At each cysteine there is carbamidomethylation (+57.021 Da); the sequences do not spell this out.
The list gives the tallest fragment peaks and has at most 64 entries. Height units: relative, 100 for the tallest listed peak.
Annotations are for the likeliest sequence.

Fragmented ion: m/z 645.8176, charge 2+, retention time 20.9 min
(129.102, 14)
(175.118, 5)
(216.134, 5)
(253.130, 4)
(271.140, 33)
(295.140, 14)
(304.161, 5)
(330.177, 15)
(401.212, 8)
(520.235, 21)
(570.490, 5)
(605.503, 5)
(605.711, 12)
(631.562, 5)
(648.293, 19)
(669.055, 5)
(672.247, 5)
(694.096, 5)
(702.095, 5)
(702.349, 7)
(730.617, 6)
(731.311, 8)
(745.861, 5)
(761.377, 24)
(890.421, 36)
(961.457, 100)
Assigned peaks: 175.118 is y1, 304.161 is y2, 330.177 is b2, 401.212 is b3, 520.235 is y4, 648.293 is y5, 761.377 is y6, 890.421 is y7, 961.457 is y8
Interpretation: SK[GG]AELQSEER
Confidence in the match: near certain
Formula: C51H87N17O22 | Monoisotopic mass: 1289.6212 Da | Backbone bonds with an ion: 7 of 9 | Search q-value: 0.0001 | Measured neutral mass: 1289.621 Da | Residues the ladder does not order: S1-K2, S7-E8

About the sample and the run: The sample under study is from Mus musculus. Conditions of this sample: material: macrophages; treatment: interleukin-4; extract: K-ε-GG ubiquitin remnant peptide enrichment. The proteins had been digested by trypsin. The instrument in this experiment was Q Exactive; ions were fragmented by HCD.